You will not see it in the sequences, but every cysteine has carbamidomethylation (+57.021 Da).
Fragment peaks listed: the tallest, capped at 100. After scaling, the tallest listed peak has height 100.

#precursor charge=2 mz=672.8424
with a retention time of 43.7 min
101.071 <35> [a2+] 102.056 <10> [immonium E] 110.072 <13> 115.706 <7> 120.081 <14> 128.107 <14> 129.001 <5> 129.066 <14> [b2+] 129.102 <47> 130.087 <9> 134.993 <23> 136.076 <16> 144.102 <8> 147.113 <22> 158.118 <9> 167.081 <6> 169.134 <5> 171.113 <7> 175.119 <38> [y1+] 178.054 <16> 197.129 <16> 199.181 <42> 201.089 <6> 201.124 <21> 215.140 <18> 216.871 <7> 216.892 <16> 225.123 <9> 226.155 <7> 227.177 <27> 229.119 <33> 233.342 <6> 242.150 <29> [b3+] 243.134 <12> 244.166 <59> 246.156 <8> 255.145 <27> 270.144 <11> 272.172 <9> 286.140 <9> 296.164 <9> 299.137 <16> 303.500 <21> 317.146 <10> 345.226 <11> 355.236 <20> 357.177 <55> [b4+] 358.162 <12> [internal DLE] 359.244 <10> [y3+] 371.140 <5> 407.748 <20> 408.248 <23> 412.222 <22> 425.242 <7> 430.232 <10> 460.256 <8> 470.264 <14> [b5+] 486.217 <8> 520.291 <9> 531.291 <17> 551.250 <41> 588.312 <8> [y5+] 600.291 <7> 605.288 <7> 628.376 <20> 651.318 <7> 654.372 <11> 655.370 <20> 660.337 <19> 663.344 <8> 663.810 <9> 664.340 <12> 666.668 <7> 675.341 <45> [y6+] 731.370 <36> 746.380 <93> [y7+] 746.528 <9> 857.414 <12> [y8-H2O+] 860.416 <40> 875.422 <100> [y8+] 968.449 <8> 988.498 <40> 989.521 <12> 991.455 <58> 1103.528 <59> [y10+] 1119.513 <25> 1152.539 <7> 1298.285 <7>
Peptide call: GAIDLEASNDAIR
Posterior probability: 99%
Lower-ranked matches: nothing close
Mods: none | Molecular formula: C55H93N17O22 | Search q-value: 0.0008 | Neutral mass: 1343.670 Da | Order not shown by the fragments: G1-A2, N9-D10, A11-I12

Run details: Material from Cohnella sp. was analysed. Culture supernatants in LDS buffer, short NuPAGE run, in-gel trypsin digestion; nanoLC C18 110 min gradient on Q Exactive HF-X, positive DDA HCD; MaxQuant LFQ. Recorded for this sample: strain: 56 VKM B-36720; genome: JAZDQE000000000; material: culture supernatant (secretome); extract: in-gel tryptic digest. The peptides come from proteins digested with trypsin. Fragment ions were generated by HCD.